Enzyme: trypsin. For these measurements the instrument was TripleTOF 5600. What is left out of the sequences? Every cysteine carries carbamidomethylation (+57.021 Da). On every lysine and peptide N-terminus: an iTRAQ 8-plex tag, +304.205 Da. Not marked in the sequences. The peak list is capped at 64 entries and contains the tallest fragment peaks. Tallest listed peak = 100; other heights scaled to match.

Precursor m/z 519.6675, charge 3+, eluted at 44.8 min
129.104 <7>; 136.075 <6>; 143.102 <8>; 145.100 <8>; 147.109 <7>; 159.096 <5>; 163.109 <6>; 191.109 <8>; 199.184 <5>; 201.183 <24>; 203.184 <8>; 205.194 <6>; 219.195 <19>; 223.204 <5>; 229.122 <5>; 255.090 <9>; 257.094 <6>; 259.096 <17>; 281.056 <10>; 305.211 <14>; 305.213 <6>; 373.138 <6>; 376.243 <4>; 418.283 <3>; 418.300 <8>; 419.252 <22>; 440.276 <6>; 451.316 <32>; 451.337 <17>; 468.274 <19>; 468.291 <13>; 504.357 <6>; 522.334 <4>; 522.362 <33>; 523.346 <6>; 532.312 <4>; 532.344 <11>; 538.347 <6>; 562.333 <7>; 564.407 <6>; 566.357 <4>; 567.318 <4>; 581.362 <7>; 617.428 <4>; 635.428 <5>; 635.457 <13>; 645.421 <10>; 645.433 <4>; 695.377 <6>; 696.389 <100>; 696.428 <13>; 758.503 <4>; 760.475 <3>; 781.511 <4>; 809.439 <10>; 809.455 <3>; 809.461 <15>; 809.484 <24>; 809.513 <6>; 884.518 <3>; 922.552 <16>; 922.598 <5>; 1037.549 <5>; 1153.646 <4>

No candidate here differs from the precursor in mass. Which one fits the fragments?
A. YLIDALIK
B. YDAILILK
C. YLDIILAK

(C)
Ion types: b and y; matched: 5 for A, 3 for B and 8 for C.

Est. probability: 99%
Matched peaks: 136.075 [imm(Y)], 305.211 [whole tag], 440.276 [a1+], 451.316 [y1+], 468.274 [b1+], 522.362 [y2+], 581.362 [b2+], 617.428 [y3-H2O+], 635.428 [y3+], 696.389 [b3+], 809.461 [b4+], 922.552 [b5+]